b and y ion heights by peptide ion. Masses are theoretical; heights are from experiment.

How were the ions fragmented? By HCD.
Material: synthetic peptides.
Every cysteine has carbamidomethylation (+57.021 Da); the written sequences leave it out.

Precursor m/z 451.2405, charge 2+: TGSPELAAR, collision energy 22
159.08	14	b2+
246.11	24	b3+
246.16	3	y2+
317.19	6	y3+
328.69	100	y6++
372.21	35	y7++
430.28	8	y4+
559.32	6	y5+
656.37	47	y6+
743.40	8	y7+
800.43	4	y8+

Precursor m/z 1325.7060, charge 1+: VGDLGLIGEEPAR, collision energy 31
175.12	10	y1+
343.21	42	y3+
442.23	4	b5+
472.25	20	y4+
555.31	11	b6+
601.29	2	y5+
658.32	5	y6+
668.40	5	b7+
725.42	2	b8+
771.40	3	y7+
854.46	3	b9+
884.48	2	y8+
941.51	3	y9+
983.50	4	b10+
1054.59	100	y10+
1151.59	2	b12+
1169.62	8	y11+

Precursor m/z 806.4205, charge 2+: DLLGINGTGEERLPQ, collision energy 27
147.08	5	y1+
229.12	45	b2+
244.13	100	y2+
342.20	22	b3+
357.21	8	y3+
399.22	87	b4+
512.31	23	b5+
513.31	14	y4+
550.77	6	y10++
607.31	5	y11++
626.35	5	b6+
628.32	4	b12++
635.82	9	y12++
642.36	16	y5+
683.37	10	b7+
684.86	1	b13++
692.36	26	y13++
733.39	2	b14++
771.40	7	y6+
784.42	2	b8+
828.42	38	y7+
929.47	14	y8+
970.48	3	b10+
986.49	45	y9+
1099.53	1	b11+
1100.53	90	y10+
1213.62	9	y11+
1255.63	5	b12+
1270.64	26	y12+
1368.71	20	b13+
1383.72	2	y13+

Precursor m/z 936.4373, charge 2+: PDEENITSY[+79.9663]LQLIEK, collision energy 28
147.11	6	y1+
213.09	18	b2+
276.16	19	y2+
342.13	10	b3+
389.24	17	y3+
471.17	23	b4+
502.32	7	y4+
585.22	30	b5+
630.38	6	y5+
698.30	30	b6+
799.35	9	b7+
986.50	7	y7+
1073.53	28	y8+
1174.58	100	y9+
1287.66	9	y10+
1370.55	6	b11+
1401.70	24	y11+

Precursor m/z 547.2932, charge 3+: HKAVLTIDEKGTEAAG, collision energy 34
147.08	100	y2+
218.11	7	y3+
266.16	53	b2+
275.18	9	b5++
325.70	12	b6++
337.20	27	b3+
382.24	12	b7++
436.27	48	b4+
439.76	16	b8++
549.35	44	b5+
596.84	12	b11++
633.32	9	y7+
647.36	9	b12++
650.40	56	b6+
711.88	48	b13++
747.40	56	b14++
762.36	12	y8+
763.48	17	b7+
877.39	29	y9+
878.51	21	b8+
990.47	13	y10+
1007.55	28	b9+

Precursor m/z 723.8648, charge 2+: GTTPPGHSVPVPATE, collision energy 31
148.06	12	y1+
159.08	2	b2+
249.11	39	y2+
320.15	4	y3+
357.18	4	b4+
417.20	100	y4+
417.71	6	b9++
466.24	5	b10++
515.77	8	b11++
516.27	5	y5+
564.30	6	b12++
599.81	6	b13++
613.32	9	y6+
648.31	6	b7+
650.34	6	b14++
735.34	7	b8+
834.41	28	b9+
931.46	5	b10+
1030.53	80	b11+
1090.55	4	y11+
1198.62	9	b13+

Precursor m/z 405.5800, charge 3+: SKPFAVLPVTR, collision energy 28
175.12	5	y1+
216.13	3	b2+
236.65	29	y4++
266.15	1	b5++
276.17	6	y2+
293.19	2	y5++
375.24	9	y3+
472.29	100	y4+
531.29	11	b5+
585.37	8	y5+
630.36	28	b6+
684.44	1	y6+
743.45	2	b7+

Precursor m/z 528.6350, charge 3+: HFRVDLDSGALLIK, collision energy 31
147.11	36	y1+
187.14	29	y3++
221.12	2	b3++
260.20	21	y2+
285.13	2	b2+
328.17	31	b5++
373.28	4	y3+
384.71	4	b6++
442.22	21	b7++
485.74	4	b8++
486.36	1	y4+
514.25	20	b9++
549.77	100	b10++
606.31	70	b11++
614.42	4	y6+
650.39	10	y12++
655.33	3	b5+
662.85	17	b12++
701.46	9	y7+
719.40	3	b13++
723.92	23	y13++
816.48	5	y8+
883.44	3	b7+
929.57	5	y9+
1027.50	1	b9+
1098.53	14	b10+
1211.62	9	b11+
1324.70	4	b12+